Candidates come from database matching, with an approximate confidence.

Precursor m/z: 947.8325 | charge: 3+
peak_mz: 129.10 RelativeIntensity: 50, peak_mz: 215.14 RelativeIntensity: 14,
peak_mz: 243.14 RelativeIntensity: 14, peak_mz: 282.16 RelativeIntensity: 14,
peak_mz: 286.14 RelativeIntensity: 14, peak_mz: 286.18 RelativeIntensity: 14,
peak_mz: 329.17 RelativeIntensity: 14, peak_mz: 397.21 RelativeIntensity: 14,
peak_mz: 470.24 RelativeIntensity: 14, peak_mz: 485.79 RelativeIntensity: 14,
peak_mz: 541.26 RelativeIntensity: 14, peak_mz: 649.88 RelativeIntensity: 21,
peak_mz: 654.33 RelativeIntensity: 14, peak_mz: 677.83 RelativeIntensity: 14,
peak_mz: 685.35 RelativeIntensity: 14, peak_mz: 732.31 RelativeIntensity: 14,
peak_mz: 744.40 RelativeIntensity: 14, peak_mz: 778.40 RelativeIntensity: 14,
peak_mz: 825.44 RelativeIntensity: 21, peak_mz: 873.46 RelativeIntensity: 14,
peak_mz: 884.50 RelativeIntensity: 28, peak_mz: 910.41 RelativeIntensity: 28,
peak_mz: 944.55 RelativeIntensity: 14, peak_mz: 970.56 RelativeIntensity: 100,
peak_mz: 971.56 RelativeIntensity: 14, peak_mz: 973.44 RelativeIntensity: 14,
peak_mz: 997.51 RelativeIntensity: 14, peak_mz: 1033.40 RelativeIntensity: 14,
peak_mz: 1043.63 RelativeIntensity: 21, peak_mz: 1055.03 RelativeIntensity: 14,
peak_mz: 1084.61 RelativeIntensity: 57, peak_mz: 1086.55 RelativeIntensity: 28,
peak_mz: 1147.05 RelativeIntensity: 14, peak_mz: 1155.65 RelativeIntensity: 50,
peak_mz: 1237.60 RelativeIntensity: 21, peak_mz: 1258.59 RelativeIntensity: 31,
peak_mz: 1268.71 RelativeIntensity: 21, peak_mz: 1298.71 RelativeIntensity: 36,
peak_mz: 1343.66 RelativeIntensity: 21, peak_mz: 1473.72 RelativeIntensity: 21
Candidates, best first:
* KISSNEADQLGDITTLANPQSVEGIIK (60%)
Fragment matches:
- 970.56: y9
- 485.79: y9++
- 1084.61: y10
- 1155.65: y11
- 1268.71: y12
- 1086.55: b10
- 1258.59: b12
- 677.83: b13-NH3++
- 778.40: b15-H2O++
- 286.18: internal TLA
- 541.26: internal PQSVE

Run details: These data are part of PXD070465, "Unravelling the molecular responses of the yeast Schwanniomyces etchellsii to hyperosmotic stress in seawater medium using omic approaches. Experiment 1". Sample conditions: organism: Schwanniomyces etchellsii; strain: CECT 11406; material: yeast cells. enzyme=trypsin. Instrument of acquisition: TripleTOF 6600+.